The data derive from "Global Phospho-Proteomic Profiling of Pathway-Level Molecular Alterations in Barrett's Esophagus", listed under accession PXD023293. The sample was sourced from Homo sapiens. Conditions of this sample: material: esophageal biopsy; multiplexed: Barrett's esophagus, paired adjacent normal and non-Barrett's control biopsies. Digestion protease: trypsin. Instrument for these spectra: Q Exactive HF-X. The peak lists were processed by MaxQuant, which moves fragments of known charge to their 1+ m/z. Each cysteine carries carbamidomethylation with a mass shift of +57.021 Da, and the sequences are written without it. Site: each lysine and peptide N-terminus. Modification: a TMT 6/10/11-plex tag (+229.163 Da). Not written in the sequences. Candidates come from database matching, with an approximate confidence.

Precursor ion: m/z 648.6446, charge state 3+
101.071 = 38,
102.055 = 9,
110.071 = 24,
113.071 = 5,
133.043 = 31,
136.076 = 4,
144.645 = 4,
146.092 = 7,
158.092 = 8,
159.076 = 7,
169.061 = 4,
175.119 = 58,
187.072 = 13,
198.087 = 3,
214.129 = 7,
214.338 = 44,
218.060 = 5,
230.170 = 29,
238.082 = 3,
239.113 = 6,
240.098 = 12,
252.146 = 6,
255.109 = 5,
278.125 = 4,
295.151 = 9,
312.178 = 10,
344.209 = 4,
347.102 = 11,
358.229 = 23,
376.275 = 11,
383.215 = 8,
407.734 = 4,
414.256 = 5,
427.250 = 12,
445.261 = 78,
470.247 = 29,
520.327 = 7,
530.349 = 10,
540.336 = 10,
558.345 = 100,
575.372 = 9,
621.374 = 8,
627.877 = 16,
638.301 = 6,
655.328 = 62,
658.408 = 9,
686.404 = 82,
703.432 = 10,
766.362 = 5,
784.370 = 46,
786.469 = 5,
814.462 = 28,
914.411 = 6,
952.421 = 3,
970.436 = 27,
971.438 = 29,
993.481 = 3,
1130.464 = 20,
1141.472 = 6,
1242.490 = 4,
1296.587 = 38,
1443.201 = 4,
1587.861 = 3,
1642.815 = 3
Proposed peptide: QSLQQCGEEGQSAHR (confidence 99%)
Modifications: only the fixed ones | Formula: C74[13C]4H127N26[15N]O29S | Monoisotopic mass: 1942.9118 Da | Bonds covered: 12 of 14 | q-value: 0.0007 | Protein match: Rho family-interacting cell polarization regulator 1 (RIPOR1, Q6ZS17) | Location: 1186-1200 | Observed mass: 1942.912 Da | Order taken from the database: G7-E8, G10-Q11
Peak annotations: y1+ +R at 175.119, y2+ +H at 312.178, y3+ +A at 383.215, y4+ +S at 470.247, y6+ +GQ at 655.328, y7+ +E at 784.370, y9+ +GE at 970.436, y10+ +C at 1130.464, b1+ +Q at 358.229, b2+ +S at 445.261, b3+ +L at 558.345, b4+ +Q at 686.404, b5+ +Q at 814.462, y1-NH3+ at 158.092, y2-NH3+ at 295.151, y6-NH3+ at 638.301, y7-H2O+ at 766.362, y9-H2O+ at 952.421, b2-H2O+ at 427.250, b3-H2O+ at 540.336, a3+ at 530.349, a4+ at 658.408, a5+ at 786.469, int(SA) at 159.076, int(GE-H2O) at 169.061, int(GE) at 187.072, int(CG) at 218.060, int(CGE) at 347.102, imm(Q) at 101.071, imm(E) at 102.055, imm(H) at 110.071, imm(C(cam)) at 133.043, tag ion at 230.170, y9+ iso1 at 971.438